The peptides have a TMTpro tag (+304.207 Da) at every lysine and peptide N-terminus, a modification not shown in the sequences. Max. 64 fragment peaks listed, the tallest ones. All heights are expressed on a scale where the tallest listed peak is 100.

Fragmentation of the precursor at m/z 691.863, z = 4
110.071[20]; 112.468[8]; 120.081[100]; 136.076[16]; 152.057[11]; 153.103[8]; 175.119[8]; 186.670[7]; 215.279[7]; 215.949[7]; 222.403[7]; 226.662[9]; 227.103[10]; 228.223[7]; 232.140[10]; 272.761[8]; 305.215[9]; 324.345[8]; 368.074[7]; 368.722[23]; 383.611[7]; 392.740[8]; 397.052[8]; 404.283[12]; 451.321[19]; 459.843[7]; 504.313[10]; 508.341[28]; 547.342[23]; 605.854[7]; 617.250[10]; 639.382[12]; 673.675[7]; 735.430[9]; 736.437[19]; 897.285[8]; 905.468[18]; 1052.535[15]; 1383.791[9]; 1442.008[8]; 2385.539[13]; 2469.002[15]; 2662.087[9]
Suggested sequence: LEWDGFFSTTVTNPEPMGK
Confidence in the match: strong
Not ruled out: none close
PTMs: only the fixed ones | Share of listed intensity explained: 48% | Bonds covered: 7 of 18 | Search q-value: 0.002 | Protein match: DNA (cytosine-5)-methyltransferase 1 (DNMT1, P26358) | Location: 1517-1535 | Measured neutral mass: 2763.423 Da
Annotation: imm. F = 120.081, internal PE = 227.103, tag ion = 305.215, y4^2 = 368.722, y1 = 451.321, y2 = 508.341, b2 = 547.342, y3 = 639.382, y4 = 736.437, b5 = 905.468, b6 = 1052.535

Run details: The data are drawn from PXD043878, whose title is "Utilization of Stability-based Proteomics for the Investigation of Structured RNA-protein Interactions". organism=Homo sapiens. Recorded for this sample: strain: LNCaP; material: nuclear lysate. The protease here was trypsin. Mass spectrometer Orbitrap Exploris 480, fragmentation HCD.